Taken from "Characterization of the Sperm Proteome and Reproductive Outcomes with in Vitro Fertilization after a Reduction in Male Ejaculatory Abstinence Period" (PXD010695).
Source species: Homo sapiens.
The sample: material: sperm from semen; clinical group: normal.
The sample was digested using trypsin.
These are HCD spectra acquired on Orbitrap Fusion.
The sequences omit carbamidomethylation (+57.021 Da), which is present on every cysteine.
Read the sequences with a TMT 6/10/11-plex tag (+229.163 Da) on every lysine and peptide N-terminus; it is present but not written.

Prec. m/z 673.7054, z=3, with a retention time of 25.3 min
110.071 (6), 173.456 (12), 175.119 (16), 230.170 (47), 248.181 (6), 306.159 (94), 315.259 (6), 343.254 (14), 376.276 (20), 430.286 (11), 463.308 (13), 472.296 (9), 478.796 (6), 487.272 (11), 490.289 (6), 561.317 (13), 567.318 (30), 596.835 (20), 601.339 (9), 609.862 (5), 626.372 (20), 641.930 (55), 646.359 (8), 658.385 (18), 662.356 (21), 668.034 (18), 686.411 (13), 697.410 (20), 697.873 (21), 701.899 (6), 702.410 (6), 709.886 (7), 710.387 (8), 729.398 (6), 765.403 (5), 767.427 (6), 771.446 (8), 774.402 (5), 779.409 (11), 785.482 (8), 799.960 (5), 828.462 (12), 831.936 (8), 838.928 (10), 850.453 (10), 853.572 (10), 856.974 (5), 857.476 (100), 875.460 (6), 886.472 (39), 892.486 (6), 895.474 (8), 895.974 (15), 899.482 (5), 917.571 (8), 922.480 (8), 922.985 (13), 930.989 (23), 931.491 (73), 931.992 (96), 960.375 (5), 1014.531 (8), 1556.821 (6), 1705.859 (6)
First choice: IEEGLDQINKDMR, 0.99
Elemental formula: C80[13C]8H149N21[15N]2O28S
Error: +3.5 ppm
Matched intensity: 41%
Bond coverage: 10 of 12
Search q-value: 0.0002
Protein match: Synaptosomal-associated protein 23 (SNAP23, O00161)
Location: 55-67
Interpreted peaks: 175.119 [y1], 306.159 [y2], 892.486 [y5], 567.318 [y7^2], 709.886 [y10^2], 774.402 [y11^2], 838.928 [y12^2], 343.254 [b1], 472.296 [b2], 601.339 [b3], 771.446 [b5], 886.472 [b6], 1014.531 [b7], 799.960 [b10^2], 857.476 [b11^2], 875.460 [y5-NH3], 765.403 [y11-H2O^2], 315.259 [a1], 668.034 [p-NH3^3], 230.170 [tag ion], 710.387 [y10^2 13C]